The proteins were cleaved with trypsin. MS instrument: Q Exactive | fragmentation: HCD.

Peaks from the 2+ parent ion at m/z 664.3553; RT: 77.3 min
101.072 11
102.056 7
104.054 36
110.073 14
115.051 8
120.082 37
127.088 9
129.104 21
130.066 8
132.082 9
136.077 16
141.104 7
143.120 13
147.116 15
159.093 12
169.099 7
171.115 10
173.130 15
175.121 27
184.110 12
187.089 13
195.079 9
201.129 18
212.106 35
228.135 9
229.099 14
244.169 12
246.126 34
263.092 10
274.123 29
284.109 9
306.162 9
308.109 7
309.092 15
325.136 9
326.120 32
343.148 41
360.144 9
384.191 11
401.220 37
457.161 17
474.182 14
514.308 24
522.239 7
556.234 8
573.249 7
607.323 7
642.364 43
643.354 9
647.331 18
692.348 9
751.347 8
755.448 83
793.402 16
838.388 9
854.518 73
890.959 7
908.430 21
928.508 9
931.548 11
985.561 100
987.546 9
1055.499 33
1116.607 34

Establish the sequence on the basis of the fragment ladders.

Neutral mass 1326.696 Da (precursor m/z 664.3553, 2+).

From a start of water plus a proton (19.018), the y ions read from the C-terminal end:
y1 175.121: +156.103 = R
y3 401.220: +226.099 = tentatively E + P, order unknown
y4 514.308: +113.088 = L/I
y5 642.364: +128.056 = Q
y6 755.448: +113.084 = L/I
y7 854.518: +99.070 = V
y8 985.561: +131.043 = M
y9 1116.607: +131.046 = M
Last y ion to MH+: 211.10 = tentatively N + P, order unknown

Starting from a proton (1.007), the b series reads from the N-terminus:
b2 212.106: +211.099 = tentatively N + P, order unknown
b3 343.148: +131.042 = M

These steps get as far as [211.099]MMVLQL[226.099]R, leaving the gaps open. Any L could be I.

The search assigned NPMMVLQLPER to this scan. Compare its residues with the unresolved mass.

- NP: calculated 211.096, observed 211.099
- PE: calculated 226.095, observed 226.099
The whole peptide comes to 1326.679 Da, against 1326.696 measured.

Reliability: almost certain, 99%
Matched peaks: 101.07 -> immonium Q | 102.06 -> immonium E | 104.05 -> immonium M | 175.12 -> y1 | 184.11 -> a2 | 195.08 -> b2-NH3 | 212.11 -> b2 | 263.09 -> internal MM | 325.14 -> b3-H2O | 326.12 -> b3-NH3 | 343.15 -> b3 | 360.14 -> internal PMM | 384.19 -> y3-NH3 | 401.22 -> y3 | 457.16 -> b4-NH3 | 514.31 -> y4 | 556.23 -> b5-NH3 | 642.36 -> y5 | 755.45 -> y6 | 854.52 -> y7 | 985.56 -> y8 | 1116.61 -> y9